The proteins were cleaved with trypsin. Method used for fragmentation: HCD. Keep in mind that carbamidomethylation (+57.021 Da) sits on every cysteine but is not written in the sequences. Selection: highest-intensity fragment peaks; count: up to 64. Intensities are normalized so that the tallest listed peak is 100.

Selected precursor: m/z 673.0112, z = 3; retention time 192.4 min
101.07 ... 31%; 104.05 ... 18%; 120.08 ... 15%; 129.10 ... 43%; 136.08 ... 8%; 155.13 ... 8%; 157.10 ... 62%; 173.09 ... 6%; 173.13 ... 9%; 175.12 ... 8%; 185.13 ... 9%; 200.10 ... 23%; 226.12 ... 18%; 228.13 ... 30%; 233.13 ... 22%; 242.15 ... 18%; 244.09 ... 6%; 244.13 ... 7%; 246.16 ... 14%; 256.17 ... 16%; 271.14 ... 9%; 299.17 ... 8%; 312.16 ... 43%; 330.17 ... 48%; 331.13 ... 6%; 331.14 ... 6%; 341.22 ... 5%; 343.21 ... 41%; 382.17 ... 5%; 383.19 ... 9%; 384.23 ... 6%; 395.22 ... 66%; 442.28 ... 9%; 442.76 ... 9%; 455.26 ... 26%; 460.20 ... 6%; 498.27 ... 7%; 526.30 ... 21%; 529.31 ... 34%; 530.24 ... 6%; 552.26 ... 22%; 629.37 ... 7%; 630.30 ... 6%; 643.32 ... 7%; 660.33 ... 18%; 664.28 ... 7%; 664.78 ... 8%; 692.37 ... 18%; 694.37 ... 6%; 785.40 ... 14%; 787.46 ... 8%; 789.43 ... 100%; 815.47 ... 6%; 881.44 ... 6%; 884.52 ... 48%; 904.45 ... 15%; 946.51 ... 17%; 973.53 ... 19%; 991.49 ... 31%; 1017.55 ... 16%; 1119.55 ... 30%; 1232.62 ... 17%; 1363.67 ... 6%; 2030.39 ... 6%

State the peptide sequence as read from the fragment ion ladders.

The precursor appears at m/z 673.0112 with charge 3+; its neutral mass is 2016.012 Da.

y series, reading in from the C-terminus, initial value water plus a proton (19.018):
y1 175.12: +156.10 = R
y2 246.16: +71.04 = A
y3 343.21: +97.05 = P
y4 442.28: +99.07 = V
y5 529.31: +87.03 = S
y6 692.37: +163.06 = Y
y7 789.43: +97.06 = P
y8 904.45: +115.02 = D
y9 991.49: +87.04 = S
y10 1119.55: +128.06 = Q
y11 1232.62: +113.07 = L/I
y12 1363.67: +131.05 = M
Delta mass, final y ion to intact peptide (MH+): 653.35 = unidentified residues

The b ions, taken from the N-terminus, build up from a proton (1.007):
b? 157.10: +156.09 = a gap that could be R, or G + V
b? 256.17: +99.07 = V
b? 384.23: +128.06 = Q
b? 455.26: +71.03 = A
b? 526.30: +71.04 = A
b? 785.40: +259.10 = a gap that could be C(+57.02) + V, or M + Q

Joining the ladders at b 526.30 and y 1363.67: 128.06 = Q

Sequence with mass gaps: <156.09>VQAAQMLQSDPYSVPAR. L is written for L/I.

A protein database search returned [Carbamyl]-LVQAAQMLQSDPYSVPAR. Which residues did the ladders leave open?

- [Carbamyl]-L: calculated 156.090, observed 156.09
Calculated mass 2016.010 Da; observed 2016.012 Da.

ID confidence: 0.99
Fragment assignments:
  789.43 y7
  395.22 y7++
  157.10 b1
  129.10 a1
  343.21 y3
  529.31 y5
  101.07 imm(Q)
  991.49 y9
  1119.55 y10
  228.13 VQ internal
  455.26 b4
  200.10 QA internal
  526.30 b5
  692.37 y6
  242.15 LQ internal
  104.05 imm(M)
  1232.62 y11
  256.17 b2
  904.45 y8
  785.40 b7
  246.16 y2
  271.14 QAA internal
  442.28 y4
  175.12 y1
  299.17 VQA internal
  136.08 imm(Y)
  1363.67 y12
  881.44 y16++
  384.23 b3
  331.13 QSD internal
  331.14 AQM internal